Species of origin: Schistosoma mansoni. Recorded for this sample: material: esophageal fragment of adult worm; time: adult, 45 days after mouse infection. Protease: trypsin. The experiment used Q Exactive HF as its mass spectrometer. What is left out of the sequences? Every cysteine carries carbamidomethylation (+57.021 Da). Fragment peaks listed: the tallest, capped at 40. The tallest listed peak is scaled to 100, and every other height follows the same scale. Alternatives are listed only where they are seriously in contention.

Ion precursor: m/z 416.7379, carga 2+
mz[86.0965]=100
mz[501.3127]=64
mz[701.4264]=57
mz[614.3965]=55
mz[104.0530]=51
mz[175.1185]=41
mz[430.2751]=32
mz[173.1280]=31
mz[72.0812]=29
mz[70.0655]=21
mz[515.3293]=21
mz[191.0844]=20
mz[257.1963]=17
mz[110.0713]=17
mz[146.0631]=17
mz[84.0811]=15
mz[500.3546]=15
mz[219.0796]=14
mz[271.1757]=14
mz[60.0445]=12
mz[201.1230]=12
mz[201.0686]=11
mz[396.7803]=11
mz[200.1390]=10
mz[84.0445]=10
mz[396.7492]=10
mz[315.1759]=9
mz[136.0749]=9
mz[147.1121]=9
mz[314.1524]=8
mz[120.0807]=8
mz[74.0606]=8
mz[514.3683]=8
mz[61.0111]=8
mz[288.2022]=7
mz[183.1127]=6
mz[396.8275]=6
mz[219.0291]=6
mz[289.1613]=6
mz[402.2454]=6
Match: MSLAAAIR
Estimated confidence: 99%
Mods: none | Theoretical neutral mass: 831.4637 Da | Error: -2.9 ppm | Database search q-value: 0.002
Peak annotations: [(175.1185, "y1+"), (288.2022, "y2+"), (430.2751, "y4+"), (501.3127, "y5+"), (614.3965, "y6+"), (701.4264, "y7+"), (219.0796, "b2+"), (271.1757, "y2-NH3+"), (201.0686, "b2-H2O+"), (314.1524, "b3-H2O+"), (191.0844, "a2+"), (173.1280, "int SL-CO"), (183.1127, "int SL-H2O"), (201.1230, "int SL"), (60.0445, "imm(S)"), (86.0965, "imm(L/I)"), (104.0530, "imm(M)")]